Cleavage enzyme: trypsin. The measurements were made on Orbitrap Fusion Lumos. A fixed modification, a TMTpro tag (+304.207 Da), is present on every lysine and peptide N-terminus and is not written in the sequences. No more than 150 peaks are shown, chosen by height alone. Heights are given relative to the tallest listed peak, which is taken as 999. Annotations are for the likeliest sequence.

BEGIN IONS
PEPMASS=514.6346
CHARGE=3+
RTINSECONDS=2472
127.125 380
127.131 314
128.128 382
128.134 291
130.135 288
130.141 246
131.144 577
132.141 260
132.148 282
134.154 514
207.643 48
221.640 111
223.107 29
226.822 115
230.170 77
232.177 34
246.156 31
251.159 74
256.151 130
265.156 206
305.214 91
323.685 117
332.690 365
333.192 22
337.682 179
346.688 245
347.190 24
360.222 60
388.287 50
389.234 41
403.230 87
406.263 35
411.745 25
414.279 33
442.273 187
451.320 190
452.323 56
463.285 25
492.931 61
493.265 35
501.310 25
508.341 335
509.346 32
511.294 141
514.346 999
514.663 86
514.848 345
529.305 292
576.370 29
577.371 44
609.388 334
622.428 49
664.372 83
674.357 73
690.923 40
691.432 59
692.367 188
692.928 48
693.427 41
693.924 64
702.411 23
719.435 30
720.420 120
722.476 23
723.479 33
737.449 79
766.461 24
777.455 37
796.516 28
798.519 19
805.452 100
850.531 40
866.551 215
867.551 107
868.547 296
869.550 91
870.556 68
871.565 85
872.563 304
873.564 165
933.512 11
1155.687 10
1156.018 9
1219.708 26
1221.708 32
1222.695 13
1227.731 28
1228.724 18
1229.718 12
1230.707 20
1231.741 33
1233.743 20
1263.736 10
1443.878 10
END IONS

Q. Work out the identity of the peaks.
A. 451.320 [y1] | 508.341 [y2] | 609.388 [y3] | 737.449 [y4] | 850.531 [y5] | 442.273 [b1] | 221.640 [b1^2] | 529.305 [b2] | 265.156 [b2^2] | 692.367 [b3] | 346.688 [b3^2] | 805.452 [b4] | 403.230 [b4^2] | 933.512 [b5] | 719.435 [y4-H2O] | 720.420 [y4-NH3] | 360.222 [y4-H2O^2] | 511.294 [b2-H2O] | 256.151 [b2-H2O^2] | 674.357 [b3-H2O] | 337.682 [b3-H2O^2] | 414.279 [a1] | 501.310 [a2] | 664.372 [a3] | 777.455 [a4] | 305.214 [cleaved tag] | 127.125 [reporter ion] | 127.131 [reporter ion] | 128.128 [reporter ion] | 128.134 [reporter ion] | 130.135 [reporter ion] | 130.141 [reporter ion] | 131.144 [reporter ion] | 132.141 [reporter ion] | 132.148 [reporter ion] | 134.154 [reporter ion] | 347.190 [b3^2 isotope] | 452.323 [y1 isotope] | 509.346 [y2 isotope]

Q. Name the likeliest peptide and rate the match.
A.
1. HSYLQTGK - confident

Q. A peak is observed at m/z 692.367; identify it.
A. Peak at m/z 692.367, assigned b3: the first 3 residues (HSY), charge 1+.

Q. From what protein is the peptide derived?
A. Protein nucleotidyltransferase YdiU (ydiU, Q6MM45), residues 452 to 459.

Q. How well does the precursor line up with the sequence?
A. Error in ppm: -2.5 (calculated m/z 514.6359).

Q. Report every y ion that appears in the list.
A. y1, y2, y3, y4 and y5.